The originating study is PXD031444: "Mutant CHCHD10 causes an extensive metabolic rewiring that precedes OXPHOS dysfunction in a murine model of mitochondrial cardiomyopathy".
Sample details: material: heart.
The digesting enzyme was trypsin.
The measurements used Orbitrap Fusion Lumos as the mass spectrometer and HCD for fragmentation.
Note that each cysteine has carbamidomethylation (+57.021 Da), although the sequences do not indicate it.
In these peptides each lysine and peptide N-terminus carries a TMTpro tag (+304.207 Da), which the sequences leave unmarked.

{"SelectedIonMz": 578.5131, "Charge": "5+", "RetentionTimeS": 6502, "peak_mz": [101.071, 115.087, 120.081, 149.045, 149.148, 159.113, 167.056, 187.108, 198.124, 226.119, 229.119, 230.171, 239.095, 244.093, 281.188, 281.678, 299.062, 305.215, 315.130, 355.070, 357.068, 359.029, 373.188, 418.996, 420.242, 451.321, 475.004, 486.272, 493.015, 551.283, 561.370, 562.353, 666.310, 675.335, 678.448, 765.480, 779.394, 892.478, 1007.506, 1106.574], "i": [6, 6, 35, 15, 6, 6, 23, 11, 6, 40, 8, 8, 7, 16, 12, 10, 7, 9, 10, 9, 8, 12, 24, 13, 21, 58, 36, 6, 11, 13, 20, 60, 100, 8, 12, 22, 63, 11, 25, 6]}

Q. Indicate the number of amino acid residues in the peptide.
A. Length: 20 residues.

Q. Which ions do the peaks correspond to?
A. 451.32 = y1; 678.45 = y3; 765.48 = y4; 420.24 = b1; 551.28 = b2; 666.31 = b3; 779.39 = b4; 892.48 = b5; 1007.51 = b6; 1106.57 = b7; 561.37 = y2-H2O; 562.35 = y2-NH3; 281.68 = y2-NH3++; 159.11 = int SV-CO; 187.11 = int SV; 198.12 = int PQ-CO; 226.12 = int PQ; 229.12 = int DL; 244.09 = int NE; 315.13 = int NEA; 373.19 = int PQF; 486.27 = int PQFL; 101.07 = imm Q; 120.08 = imm F; 305.22 = intact tag

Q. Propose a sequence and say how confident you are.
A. DMDLIDVNEAFAPQFLSVQK
Probability: 0.99

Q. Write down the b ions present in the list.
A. b1, b2, b3, b4, b5, b6 and b7.

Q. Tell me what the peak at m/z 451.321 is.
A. m/z 451.321 is identified as y1, representing the last residue (K), charge 1+.

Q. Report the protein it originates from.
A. 3-ketoacyl-CoA thiolase, mitochondrial (Acaa2, Q8BWT1), residues 313 to 332.

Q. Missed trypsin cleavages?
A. None present.